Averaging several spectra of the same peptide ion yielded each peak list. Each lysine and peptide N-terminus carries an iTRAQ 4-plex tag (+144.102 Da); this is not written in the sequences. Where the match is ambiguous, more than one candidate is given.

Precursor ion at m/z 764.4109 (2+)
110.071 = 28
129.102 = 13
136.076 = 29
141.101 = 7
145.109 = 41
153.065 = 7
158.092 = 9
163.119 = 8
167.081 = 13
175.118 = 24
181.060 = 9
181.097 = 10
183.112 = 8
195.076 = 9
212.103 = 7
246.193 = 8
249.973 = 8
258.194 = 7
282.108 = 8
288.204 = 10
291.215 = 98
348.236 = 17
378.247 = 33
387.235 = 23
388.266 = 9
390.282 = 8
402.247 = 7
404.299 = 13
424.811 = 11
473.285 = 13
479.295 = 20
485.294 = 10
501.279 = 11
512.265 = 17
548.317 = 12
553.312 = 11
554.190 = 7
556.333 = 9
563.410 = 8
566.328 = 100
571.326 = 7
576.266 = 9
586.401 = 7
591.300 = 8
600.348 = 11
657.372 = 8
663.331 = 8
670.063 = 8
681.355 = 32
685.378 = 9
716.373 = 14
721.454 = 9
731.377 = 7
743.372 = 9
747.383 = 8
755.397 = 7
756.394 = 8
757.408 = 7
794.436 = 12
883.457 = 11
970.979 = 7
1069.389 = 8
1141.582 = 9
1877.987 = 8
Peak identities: {"566.328": "y4", "291.215": "y1", "145.109": "intact tag", "378.247": "y2", "681.355": "y5", "136.076": "immonium Y", "387.235": "b2", "479.295": "y3", "716.373": "b5-H2O", "548.317": "y4-H2O", "794.436": "y6", "553.312": "b4-H2O", "576.266": "int. PSYID", "1141.582": "y9", "258.194": "b1", "571.326": "b4"}
Candidate sequences:
#1 IEPSYIDSTSK: very strong
Theoretical neutral mass: 1526.8072 Da
Order not shown by the fragments: P3-S4

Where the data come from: The sample analysed here came from Plasmodium falciparum. Tandem mass spectra were obtained by HCD.